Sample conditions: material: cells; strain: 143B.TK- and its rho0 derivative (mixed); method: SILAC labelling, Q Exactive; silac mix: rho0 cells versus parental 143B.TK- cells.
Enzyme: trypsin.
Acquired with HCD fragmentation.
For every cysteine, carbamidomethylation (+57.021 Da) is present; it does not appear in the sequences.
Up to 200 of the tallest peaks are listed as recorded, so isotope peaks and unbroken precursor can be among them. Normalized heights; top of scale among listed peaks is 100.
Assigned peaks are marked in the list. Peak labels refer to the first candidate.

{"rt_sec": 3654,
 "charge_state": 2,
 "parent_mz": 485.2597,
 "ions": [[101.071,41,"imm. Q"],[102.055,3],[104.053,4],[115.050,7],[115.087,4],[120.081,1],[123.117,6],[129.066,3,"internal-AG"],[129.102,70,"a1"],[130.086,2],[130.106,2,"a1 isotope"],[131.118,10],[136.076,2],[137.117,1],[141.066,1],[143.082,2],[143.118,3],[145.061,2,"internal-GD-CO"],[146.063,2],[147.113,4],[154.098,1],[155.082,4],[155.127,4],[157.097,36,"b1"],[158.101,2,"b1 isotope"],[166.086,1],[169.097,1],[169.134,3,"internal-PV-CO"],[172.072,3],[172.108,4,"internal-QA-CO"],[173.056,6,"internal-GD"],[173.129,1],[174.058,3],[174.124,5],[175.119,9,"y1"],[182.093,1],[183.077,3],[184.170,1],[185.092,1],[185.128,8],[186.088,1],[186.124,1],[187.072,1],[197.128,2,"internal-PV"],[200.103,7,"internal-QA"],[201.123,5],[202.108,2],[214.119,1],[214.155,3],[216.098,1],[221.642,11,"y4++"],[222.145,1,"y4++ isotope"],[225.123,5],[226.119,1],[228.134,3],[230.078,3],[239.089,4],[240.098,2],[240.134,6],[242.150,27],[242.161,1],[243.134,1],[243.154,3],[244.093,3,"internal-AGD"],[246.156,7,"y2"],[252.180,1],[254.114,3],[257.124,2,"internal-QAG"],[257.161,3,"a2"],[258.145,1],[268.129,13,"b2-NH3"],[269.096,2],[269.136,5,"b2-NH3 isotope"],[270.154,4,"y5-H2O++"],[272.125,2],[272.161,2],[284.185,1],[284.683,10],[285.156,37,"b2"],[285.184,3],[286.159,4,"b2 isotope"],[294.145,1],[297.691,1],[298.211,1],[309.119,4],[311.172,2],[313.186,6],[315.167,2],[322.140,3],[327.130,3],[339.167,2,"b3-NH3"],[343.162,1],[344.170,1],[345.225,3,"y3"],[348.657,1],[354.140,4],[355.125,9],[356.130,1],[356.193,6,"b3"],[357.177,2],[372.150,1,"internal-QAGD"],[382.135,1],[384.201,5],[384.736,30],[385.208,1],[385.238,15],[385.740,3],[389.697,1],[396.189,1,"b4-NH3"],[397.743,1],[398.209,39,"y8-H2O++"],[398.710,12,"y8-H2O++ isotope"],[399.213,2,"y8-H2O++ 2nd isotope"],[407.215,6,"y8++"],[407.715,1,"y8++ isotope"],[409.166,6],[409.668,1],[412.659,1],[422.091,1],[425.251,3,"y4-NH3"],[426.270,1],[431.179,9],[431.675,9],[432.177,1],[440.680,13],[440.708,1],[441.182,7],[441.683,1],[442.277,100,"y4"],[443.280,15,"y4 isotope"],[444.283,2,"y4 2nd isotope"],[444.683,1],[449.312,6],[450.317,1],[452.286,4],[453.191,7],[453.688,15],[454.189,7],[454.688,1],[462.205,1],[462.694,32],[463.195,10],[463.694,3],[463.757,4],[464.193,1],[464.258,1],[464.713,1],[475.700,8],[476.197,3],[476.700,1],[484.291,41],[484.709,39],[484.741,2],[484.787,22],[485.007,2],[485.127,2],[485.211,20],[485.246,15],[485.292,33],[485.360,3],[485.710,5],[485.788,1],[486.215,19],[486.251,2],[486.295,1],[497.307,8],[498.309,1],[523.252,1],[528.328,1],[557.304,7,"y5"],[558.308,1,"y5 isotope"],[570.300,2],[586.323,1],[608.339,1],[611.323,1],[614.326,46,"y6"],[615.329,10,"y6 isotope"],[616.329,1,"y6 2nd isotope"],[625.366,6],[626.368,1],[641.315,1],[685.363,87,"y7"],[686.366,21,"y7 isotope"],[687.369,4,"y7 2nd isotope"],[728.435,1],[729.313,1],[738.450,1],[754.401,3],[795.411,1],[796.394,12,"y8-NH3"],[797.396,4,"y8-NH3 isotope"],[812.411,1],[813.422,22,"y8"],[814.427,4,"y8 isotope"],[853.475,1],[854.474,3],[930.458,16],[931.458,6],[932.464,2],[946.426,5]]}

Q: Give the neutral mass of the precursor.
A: With 1.00728 as the proton mass, (m/z − 1.00728) × 2 = 968.505 Da.

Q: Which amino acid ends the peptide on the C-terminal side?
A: Residue: arginine (R).

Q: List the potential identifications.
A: [Carbamyl]-IQAGDPVAR
Reliability: 0.99
Also possible: none close

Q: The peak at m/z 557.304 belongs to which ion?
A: m/z 557.304 is assigned as y5, that is, the last 5 residues (DPVAR), charge 1+.

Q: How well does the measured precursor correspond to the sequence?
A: Computed m/z 485.2592, giving +0.9 ppm error.

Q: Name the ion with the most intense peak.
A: It is y4 at m/z 442.277: the last 4 residues (PVAR), charge 1+.

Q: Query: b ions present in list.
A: b1, b2 and b3.